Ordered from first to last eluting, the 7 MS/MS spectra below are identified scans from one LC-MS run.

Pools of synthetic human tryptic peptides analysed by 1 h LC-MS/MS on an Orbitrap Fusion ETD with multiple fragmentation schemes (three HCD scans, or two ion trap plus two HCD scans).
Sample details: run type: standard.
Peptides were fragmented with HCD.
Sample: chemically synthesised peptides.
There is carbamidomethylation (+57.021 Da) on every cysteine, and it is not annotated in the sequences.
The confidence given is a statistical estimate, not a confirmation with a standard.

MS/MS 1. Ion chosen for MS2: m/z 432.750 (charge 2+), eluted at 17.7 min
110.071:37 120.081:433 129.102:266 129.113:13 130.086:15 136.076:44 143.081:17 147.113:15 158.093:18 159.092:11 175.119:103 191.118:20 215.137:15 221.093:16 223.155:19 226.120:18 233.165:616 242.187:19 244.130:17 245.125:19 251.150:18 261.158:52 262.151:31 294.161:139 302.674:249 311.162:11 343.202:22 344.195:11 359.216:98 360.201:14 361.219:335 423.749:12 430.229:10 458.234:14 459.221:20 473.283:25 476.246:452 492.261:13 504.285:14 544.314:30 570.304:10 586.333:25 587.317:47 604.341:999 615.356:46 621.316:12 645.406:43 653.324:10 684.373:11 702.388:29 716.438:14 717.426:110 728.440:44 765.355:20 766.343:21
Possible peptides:
1) FIKDVSR [99%]
Molecular formula: C39H65N11O11
Peak annotations: {"y1+ +R": 175.119, "y2+ +S": 262.151, "y3+ +V": 361.219, "y4+ +D": 476.246, "y5+ +K": 604.341, "y5++": 302.674, "y6+ +I": 717.426, "y6++": 359.216, "b2+ +FI": 261.158, "b4+ +KD": 504.285, "y1-NH3+": 158.093, "y2-NH3+": 245.125, "y3-NH3+": 344.195, "y4-H2O+": 458.234, "y4-NH3+": 459.221, "y5-NH3+": 587.317, "y5-NH3++": 294.161, "b4-NH3++": 244.130, "a2+": 233.165, "prec-H2O++": 423.749, "int(IK)": 242.187, "int(KDVS)": 430.229, "F immonium": 120.081, "R immonium": 129.113}

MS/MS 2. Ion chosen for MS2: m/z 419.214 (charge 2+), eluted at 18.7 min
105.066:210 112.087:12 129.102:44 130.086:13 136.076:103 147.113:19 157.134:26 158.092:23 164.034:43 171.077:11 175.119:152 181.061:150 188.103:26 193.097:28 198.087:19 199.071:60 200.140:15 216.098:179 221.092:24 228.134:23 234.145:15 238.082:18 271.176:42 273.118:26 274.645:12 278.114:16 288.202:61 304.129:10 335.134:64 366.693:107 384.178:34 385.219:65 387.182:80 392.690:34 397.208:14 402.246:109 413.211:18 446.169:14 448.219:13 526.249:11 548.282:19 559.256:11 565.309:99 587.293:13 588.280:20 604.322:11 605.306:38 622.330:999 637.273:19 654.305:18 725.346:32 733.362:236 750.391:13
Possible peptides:
1) SQGYNLR [99%]
Molecular formula: C35H56N12O12
Peak annotations: {"y1+ +R": 175.119, "y2+ +L": 288.202, "y3+ +N": 402.246, "y4+ +Y": 565.309, "y5+ +G": 622.330, "y6+ +Q": 750.391, "b2+ +SQ": 216.098, "b3+ +G": 273.118, "y1-NH3+": 158.092, "y2-NH3+": 271.176, "y3-NH3+": 385.219, "y4-NH3+": 548.282, "y4-NH3++": 274.645, "y5-NH3+": 605.306, "y6-NH3+": 733.362, "b2-H2O+": 198.087, "b2-NH3+": 199.071, "a2+": 188.103, "int(GY-CO)": 193.097, "int(NL-CO)": 200.140, "int(GY)": 221.092, "int(NL)": 228.134, "int(YN)": 278.114, "int(GYN)": 335.134, "int(GYNL)": 448.219, "R-NH3 immonium": 112.087, "Y immonium": 136.076}

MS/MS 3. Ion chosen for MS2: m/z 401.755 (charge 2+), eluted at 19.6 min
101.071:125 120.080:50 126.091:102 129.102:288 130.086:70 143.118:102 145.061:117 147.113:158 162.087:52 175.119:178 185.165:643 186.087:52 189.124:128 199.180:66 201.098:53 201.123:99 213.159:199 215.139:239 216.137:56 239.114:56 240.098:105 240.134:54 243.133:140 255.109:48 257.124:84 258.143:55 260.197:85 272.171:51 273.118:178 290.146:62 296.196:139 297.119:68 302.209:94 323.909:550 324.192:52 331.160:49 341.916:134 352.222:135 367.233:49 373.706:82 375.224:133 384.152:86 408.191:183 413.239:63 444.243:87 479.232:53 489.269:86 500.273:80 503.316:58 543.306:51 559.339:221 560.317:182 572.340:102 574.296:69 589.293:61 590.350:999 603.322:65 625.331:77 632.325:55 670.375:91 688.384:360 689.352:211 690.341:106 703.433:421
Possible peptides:
1) VLSKDLK [99%]
Molecular formula: C36H67N9O11
Peak annotations: {"y1+ +K": 147.113, "y2+ +L": 260.197, "y3+ +D": 375.224, "y4+ +K": 503.316, "y5+ +S": 590.350, "y6+ +L": 703.433, "y6++": 352.222, "b2+ +VL": 213.159, "y1-H2O+": 129.102, "y1-NH3+": 130.086, "y5-H2O+": 572.340, "a2+": 185.165, "int(SKD)": 331.160, "int(LSKD)": 444.243}

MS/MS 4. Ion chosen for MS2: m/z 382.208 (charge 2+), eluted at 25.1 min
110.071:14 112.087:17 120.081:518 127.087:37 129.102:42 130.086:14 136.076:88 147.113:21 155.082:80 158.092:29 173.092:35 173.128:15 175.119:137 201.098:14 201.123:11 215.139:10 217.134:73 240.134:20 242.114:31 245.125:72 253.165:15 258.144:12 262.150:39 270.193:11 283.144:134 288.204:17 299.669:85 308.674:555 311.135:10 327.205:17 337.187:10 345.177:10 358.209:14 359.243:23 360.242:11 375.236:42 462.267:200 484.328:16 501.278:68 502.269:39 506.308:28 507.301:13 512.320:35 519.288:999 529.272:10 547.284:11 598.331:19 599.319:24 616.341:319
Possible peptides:
1) FPGSLSR [99%]
Molecular formula: C34H54N10O10
Peak annotations: {"y1+ +R": 175.119, "y2+ +S": 262.150, "y3+ +L": 375.236, "y4+ +S": 462.267, "y5+ +G": 519.288, "y6+ +P": 616.341, "y6++": 308.674, "b2+ +FP": 245.125, "b5+ +GSL": 502.269, "y1-NH3+": 158.092, "y3-NH3+": 358.209, "y5-H2O+": 501.278, "y6-H2O+": 598.331, "y6-NH3+": 599.319, "y6-H2O++": 299.669, "a2+": 217.134, "int(PG-CO)": 127.087, "int(PG)": 155.082, "int(SL-CO)": 173.128, "int(SL)": 201.123, "int(GSL-H2O)": 240.134, "int(PGS)": 242.114, "int(GSL)": 258.144, "int(GSLS)": 345.177, "R-NH3 immonium": 112.087, "F immonium": 120.081}

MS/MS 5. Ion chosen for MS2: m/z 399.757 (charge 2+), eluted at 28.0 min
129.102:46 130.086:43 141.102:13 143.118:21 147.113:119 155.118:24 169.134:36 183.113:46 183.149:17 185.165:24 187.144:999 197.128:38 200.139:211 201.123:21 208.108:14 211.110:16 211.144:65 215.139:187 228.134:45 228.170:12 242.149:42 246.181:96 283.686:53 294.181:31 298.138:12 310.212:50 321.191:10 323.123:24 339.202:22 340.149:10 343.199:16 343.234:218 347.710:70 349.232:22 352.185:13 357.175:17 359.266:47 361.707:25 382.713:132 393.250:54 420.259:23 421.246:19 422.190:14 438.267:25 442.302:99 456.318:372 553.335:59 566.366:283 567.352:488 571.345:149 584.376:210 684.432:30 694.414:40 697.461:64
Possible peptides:
1) TLQPLVK [99%]
Molecular formula: C37H67N9O10
Peak annotations: {"y1+ +K": 147.113, "y2+ +V": 246.181, "y3+ +L": 359.266, "y4+ +P": 456.318, "y5+ +Q": 584.376, "y6+ +L": 697.461, "y6++": 349.232, "b2+ +TL": 215.139, "b3+ +Q": 343.199, "b5+ +PL": 553.335, "y1-H2O+": 129.102, "y1-NH3+": 130.086, "y2-H2O+": 228.170, "y5-NH3+": 567.352, "b2-H2O+": 197.128, "a2+": 187.144, "int(PL-CO)": 183.149, "int(PL)": 211.144, "int(LQ)": 242.149, "int(PLV)": 310.212, "int(LQP)": 339.202}

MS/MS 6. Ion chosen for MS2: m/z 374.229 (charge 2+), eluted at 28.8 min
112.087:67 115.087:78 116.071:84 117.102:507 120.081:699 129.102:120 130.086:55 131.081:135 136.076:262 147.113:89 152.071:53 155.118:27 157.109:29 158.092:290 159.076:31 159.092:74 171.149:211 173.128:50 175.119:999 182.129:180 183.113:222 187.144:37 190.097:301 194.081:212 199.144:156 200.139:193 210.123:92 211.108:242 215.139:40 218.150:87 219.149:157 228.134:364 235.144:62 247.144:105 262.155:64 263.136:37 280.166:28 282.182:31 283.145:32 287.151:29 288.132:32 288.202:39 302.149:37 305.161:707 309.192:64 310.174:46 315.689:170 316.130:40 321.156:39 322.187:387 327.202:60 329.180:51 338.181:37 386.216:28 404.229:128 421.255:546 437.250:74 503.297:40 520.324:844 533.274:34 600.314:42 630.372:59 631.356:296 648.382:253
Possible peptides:
1) VQVVFR [99%]
Molecular formula: C35H58N10O8
Peak annotations: {"y1+ +R": 175.119, "y2+ +F": 322.187, "y3+ +V": 421.255, "y4+ +V": 520.324, "y5+ +Q": 648.382, "b2+ +VQ": 228.134, "b3+ +V": 327.202, "y1-H2O+": 157.109, "y1-NH3+": 158.092, "y2-NH3+": 305.161, "y3-NH3+": 404.229, "y4-NH3+": 503.297, "y5-NH3+": 631.356, "b2-H2O+": 210.123, "b2-NH3+": 211.108, "b3-H2O+": 309.192, "b3-NH3+": 310.174, "a2+": 200.139, "int(VV-CO)": 171.149, "int(VV)": 199.144, "int(VF-CO)": 219.149, "int(VF)": 247.144, "R-NH3 immonium": 112.087, "F immonium": 120.081}

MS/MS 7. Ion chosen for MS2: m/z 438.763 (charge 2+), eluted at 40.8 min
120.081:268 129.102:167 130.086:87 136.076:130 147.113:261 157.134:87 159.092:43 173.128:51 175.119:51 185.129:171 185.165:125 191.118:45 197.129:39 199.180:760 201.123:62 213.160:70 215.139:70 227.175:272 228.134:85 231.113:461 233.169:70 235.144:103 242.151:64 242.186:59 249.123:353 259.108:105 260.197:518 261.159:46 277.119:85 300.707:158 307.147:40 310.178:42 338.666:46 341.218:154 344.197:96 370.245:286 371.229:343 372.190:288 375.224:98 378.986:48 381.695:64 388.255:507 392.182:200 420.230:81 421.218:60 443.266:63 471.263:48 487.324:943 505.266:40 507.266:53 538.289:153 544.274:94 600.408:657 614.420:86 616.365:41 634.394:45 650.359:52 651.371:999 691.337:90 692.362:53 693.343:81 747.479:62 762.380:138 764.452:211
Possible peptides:
1) EFLVQLK [99%]
Molecular formula: C42H69N9O11
Peak annotations: {"y1+ +K": 147.113, "y2+ +L": 260.197, "y3+ +Q": 388.255, "y4+ +V": 487.324, "y5+ +L": 600.408, "y5++": 300.707, "y6+ +F": 747.479, "b2+ +EF": 277.119, "y1-H2O+": 129.102, "y1-NH3+": 130.086, "y2-H2O+": 242.186, "y3-H2O+": 370.245, "y3-NH3+": 371.229, "b2-H2O+": 259.108, "b3-H2O+": 372.190, "b4-H2O+": 471.263, "a2+": 249.123, "int(LV-CO)": 185.165, "int(LV)": 213.160, "int(VQ)": 228.134, "int(QL)": 242.151, "int(FL)": 261.159, "int(LVQ)": 341.218, "F immonium": 120.081}